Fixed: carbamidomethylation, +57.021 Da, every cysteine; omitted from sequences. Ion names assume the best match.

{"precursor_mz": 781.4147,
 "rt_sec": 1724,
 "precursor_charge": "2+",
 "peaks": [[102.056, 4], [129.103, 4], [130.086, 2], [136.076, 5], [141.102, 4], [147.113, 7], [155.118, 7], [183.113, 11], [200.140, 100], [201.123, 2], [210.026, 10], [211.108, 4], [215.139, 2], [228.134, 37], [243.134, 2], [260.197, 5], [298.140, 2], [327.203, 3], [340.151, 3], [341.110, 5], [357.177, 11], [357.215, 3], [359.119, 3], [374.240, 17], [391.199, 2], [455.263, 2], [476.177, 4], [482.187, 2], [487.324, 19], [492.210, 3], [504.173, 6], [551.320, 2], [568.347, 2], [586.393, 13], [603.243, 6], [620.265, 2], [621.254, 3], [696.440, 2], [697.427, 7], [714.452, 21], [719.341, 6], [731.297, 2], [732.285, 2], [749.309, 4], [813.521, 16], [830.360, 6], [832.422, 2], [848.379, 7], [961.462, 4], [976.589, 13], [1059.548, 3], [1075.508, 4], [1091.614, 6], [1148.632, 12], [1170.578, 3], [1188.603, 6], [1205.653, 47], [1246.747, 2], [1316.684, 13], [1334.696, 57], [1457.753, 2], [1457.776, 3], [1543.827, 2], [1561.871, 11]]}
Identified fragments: 147.113 = y1, 260.197 = y2, 374.240 = y3, 487.324 = y4, 586.393 = y5, 714.452 = y6, 813.521 = y7, 976.589 = y8, 1091.614 = y9, 1148.632 = y10, 1205.653 = y11, 1334.696 = y12, 228.134 = b2, 357.177 = b3, 749.309 = b7, 848.379 = b8, 1075.508 = b10, 129.103 = y1-H2O, 130.086 = y1-NH3, 357.215 = y3-NH3, 697.427 = y6-NH3, 1316.684 = y12-H2O, 211.108 = b2-NH3, 340.151 = b3-NH3, 731.297 = b7-H2O, 732.285 = b7-NH3, 1170.578 = b11-H2O, 200.140 = a2, 215.139 = internal IE-CO, 243.134 = internal IE, 327.203 = internal VQV, 359.119 = internal EGGD, 391.199 = internal YVQ, 455.263 = internal QVIN, 102.056 = imm. E, 136.076 = imm. Y
Match: NIEGGDYVQVINIK
Confidence in the match: 0.99
Other contenders: none close
Modified residues: none | Formula: C69H112N18O23 | Precursor mass error: +0.0 ppm | Bond coverage: 12 of 13 | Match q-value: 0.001 | From protein: Choice-of-anchor A domain-containing protein (ACA1_164810, L8GRM4) | Location: 440-453 | Organism: Acanthamoeba castellanii | Cleavage: one end was not made by the enzyme | Residues whose order the peaks leave open: N1-I2

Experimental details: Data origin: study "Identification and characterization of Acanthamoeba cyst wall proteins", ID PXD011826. Sampled organism(s): Acanthamoeba castellanii str. Neff. Sample conditions: strain: Neff; material: purified mature cyst walls. Peptides were generated by digestion with trypsin.